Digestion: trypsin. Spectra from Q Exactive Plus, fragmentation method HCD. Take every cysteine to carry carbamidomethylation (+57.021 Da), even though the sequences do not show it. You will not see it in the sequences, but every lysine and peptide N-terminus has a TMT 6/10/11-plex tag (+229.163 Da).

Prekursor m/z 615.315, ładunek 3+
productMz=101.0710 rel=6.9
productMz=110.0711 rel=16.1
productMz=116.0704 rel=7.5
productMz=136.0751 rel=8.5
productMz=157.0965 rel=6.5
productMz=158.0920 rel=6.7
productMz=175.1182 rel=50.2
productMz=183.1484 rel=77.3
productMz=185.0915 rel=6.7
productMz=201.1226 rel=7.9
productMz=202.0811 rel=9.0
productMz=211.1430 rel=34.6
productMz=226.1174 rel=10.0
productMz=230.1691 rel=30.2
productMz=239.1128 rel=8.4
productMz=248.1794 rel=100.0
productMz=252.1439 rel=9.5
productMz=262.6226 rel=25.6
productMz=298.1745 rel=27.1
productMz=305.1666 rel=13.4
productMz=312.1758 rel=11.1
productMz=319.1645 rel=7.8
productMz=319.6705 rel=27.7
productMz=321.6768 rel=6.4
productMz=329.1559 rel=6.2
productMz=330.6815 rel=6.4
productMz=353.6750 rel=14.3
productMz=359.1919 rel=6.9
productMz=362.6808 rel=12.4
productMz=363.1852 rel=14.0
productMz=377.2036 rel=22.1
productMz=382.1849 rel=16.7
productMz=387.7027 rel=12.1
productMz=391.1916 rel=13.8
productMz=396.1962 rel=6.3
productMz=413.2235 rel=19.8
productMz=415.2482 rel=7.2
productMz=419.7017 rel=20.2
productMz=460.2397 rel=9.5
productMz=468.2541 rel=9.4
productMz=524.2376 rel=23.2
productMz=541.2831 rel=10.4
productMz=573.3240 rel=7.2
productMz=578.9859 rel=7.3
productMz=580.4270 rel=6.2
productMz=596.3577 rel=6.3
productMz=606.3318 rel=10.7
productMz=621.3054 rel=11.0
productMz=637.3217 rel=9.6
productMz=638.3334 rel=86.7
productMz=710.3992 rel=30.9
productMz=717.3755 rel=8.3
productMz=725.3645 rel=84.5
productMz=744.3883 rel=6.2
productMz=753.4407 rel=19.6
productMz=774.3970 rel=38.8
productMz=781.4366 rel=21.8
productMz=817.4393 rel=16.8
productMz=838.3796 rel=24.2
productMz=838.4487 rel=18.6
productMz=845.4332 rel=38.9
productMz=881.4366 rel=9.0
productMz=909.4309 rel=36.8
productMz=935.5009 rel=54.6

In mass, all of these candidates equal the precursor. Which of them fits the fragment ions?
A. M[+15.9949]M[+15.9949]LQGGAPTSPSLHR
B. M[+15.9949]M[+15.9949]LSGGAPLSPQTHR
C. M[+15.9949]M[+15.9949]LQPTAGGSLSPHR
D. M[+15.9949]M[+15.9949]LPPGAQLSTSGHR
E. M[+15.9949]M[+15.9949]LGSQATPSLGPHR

Which one? B, M[+15.9949]M[+15.9949]LSGGAPLSPQTHR. Looking at matched b and y ions, we get 5 for A, 15 for B, 5 for C, 5 for D and 8 for E.

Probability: 99%
Peak labels: 175.1182 y1 | 312.1758 y2 | 413.2235 y3 | 541.2831 y4 | 638.3334 y5 | 319.6705 y5 2+ | 725.3645 y6 | 363.1852 y6 2+ | 838.4487 y7 | 935.5009 y8 | 468.2541 y8 2+ | 377.2036 b1 | 524.2376 b2 | 637.3217 b3 | 909.4309 b7 | 158.0920 y1-NH3 | 396.1962 y3-NH3 | 621.3054 y5-NH3 | 460.2397 b2-CH4SO | 573.3240 b3-CH4SO | 717.3755 b5-CH4SO | 774.3970 b6-CH4SO | 845.4332 b7-CH4SO | 881.4366 a7 | 202.0811 SGG internal | 226.1174 GAP internal | 298.1745 PLS internal | 101.0710 Q immonium | 110.0711 H immonium | 230.1691 cleaved tag